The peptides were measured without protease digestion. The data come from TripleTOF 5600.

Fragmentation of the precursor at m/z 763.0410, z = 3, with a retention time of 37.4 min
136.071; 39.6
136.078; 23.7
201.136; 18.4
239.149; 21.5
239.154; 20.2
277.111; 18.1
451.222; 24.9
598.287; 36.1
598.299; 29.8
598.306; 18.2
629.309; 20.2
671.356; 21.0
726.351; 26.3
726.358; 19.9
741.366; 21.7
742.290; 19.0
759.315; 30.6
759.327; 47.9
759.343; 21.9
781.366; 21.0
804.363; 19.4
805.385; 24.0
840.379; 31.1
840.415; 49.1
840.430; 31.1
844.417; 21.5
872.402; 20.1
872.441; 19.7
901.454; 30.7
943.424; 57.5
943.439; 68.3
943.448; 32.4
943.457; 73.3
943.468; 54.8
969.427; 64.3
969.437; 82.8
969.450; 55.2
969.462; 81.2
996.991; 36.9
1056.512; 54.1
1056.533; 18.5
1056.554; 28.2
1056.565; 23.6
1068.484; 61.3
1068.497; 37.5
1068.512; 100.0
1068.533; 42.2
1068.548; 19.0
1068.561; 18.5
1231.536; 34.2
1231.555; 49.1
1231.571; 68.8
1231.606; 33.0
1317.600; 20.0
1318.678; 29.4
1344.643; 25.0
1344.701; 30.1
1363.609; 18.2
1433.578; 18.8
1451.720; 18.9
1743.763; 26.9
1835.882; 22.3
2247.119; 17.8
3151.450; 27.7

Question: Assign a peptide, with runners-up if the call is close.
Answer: GSQKDENLALYVENQFREF [very high]

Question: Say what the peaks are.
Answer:
immonium Y 136.078
y3 451.222
y4 598.299
y5 726.358
b7-NH3 742.290
b7 759.327
b14²⁺ 781.366
a8 844.417
b8 872.402
b9 943.448
y7 969.437
b17²⁺ 996.991
b10 1056.533
y8 1068.512
y9 1231.571
b12 1318.678
y10 1344.643

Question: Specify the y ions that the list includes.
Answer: y3, y4, y5, y7, y8, y9 and y10.

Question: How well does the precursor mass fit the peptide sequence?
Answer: m/z (calc) = 763.0378; error = +4.1 ppm.

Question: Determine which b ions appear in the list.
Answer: b7, b8, b9, b10, b12, b14 and b17.

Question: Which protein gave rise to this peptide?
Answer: Transferrin receptor protein 1 (TFRC, P02786), residues 158 to 176.